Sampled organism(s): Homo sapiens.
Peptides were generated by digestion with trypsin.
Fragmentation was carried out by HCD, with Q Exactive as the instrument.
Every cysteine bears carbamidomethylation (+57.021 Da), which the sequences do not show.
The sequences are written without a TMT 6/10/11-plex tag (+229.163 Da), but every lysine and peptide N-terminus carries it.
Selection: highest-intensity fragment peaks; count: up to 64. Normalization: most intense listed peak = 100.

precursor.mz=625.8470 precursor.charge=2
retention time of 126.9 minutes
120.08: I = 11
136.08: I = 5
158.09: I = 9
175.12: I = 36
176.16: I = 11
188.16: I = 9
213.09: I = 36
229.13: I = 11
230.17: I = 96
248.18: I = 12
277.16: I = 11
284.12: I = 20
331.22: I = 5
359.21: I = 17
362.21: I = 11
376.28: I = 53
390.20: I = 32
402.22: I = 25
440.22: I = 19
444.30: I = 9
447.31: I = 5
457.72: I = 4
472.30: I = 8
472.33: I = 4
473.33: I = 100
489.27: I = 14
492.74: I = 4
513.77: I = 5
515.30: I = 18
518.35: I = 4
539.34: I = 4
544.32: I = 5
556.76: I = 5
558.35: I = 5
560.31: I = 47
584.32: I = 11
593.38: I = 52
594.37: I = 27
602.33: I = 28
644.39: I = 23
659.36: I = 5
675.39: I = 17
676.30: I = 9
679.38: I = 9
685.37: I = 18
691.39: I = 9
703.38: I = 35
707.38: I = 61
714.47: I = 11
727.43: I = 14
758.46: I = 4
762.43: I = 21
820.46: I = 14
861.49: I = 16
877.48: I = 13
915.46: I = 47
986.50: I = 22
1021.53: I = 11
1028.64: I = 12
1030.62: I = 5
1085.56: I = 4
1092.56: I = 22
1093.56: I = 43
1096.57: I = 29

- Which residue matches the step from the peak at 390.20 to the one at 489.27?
  The observed gap, 99.07, agrees with the residue mass of valine (V), 99.07.

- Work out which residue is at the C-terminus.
  R (arginine).

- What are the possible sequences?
  - CVAFIGQAR (99%)

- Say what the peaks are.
  230.17 → whole tag
707.38 → b4
560.31 → b3
175.12 → y1
390.20 → b1
762.43 → y7
861.49 → y8
820.46 → b5
489.27 → b2
877.48 → b6
229.13 → y2-NH3
120.08 → immonium F
362.21 → a1
691.39 → y6
158.09 → y1-NH3
679.38 → a4
544.32 → y5